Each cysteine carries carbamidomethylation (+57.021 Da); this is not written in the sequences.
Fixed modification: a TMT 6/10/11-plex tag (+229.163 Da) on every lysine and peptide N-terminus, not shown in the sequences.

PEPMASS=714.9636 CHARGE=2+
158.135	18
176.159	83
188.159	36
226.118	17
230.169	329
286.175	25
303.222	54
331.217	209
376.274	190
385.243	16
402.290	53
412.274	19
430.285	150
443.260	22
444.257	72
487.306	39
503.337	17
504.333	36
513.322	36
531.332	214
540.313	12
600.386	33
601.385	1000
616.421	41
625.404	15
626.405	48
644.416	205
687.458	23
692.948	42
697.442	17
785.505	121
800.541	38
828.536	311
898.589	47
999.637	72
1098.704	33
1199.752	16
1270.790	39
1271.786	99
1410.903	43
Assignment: TVTIAIPQK
Assignment confidence: 0.99
Close rivals: none in contention
Modifications: only the fixed ones | Elemental formula: C60[13C]8H119N13[15N]2O17 | Precursor mass error: +0.6 ppm | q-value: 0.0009 | Source protein: Aldehyde dehydrogenase domain-containing protein (NEMVEDRAFT_v1g179476, A7RLS5) | Residues: 513-521 | Organism: Nematostella vectensis
Peak identities: 226.118: int PQ, 230.169: cleaved tag, 286.175: int TIA, 303.222: a1, 331.217: b1, 376.274: y1, 385.243: int VTIA, 402.290: a2, 412.274: b2-H2O, 430.285: b2, 487.306: y2-NH3, 503.337: a3, 504.333: y2, 513.322: b3-H2O, 531.332: b3, 601.385: y3, 616.421: a4, 626.405: b4-H2O, 644.416: b4, 697.442: b5-H2O, 785.505: y5, 800.541: a6, 828.536: b6, 898.589: y6, 999.637: y7, 1098.704: y8

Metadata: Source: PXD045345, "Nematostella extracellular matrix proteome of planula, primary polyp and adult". Sample from Nematostella vectensis. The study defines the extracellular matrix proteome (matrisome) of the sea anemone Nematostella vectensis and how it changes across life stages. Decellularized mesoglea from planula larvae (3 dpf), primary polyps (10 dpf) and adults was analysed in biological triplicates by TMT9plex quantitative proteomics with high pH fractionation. Conditions of this sample: material: decellularized mesoglea (extracellular matrix). The proteins underwent trypsin digestion. The experiment used Q Exactive as its mass spectrometer.